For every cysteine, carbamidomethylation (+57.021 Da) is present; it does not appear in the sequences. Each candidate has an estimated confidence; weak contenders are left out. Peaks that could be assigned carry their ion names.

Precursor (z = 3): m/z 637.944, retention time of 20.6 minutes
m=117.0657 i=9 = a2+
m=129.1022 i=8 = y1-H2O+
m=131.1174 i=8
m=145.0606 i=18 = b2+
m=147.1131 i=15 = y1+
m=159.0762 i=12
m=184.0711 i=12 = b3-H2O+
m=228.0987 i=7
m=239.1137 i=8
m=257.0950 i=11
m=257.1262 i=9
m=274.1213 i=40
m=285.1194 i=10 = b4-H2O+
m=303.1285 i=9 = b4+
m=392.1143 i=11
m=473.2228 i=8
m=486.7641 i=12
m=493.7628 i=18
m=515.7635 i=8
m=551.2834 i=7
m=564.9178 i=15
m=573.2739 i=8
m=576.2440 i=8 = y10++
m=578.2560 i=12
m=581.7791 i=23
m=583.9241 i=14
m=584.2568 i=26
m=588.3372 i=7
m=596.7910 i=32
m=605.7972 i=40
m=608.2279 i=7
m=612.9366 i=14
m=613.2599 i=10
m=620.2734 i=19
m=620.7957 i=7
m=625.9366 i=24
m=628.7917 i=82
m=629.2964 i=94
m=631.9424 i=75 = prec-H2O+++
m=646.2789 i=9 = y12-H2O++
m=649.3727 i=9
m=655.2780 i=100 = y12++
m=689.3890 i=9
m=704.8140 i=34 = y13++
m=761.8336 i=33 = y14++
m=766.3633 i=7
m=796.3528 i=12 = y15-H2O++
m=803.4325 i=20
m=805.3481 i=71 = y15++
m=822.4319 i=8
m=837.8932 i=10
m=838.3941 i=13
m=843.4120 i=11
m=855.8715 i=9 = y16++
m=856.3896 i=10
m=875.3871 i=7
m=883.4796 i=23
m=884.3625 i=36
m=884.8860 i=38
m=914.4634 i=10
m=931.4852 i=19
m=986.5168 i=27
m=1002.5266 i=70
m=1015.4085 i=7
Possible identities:
1. GSGTSNVGTSGDHENSFMK (confidence 0.90)
Matched intensity: 32%; Backbone bonds with an ion: 8 of 18; Order not shown by the fragments: G1-S2, G8-T9, S10-M18

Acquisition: The sample: run type: standard. Which fragmentation method? HCD. The peptides are synthetic standards.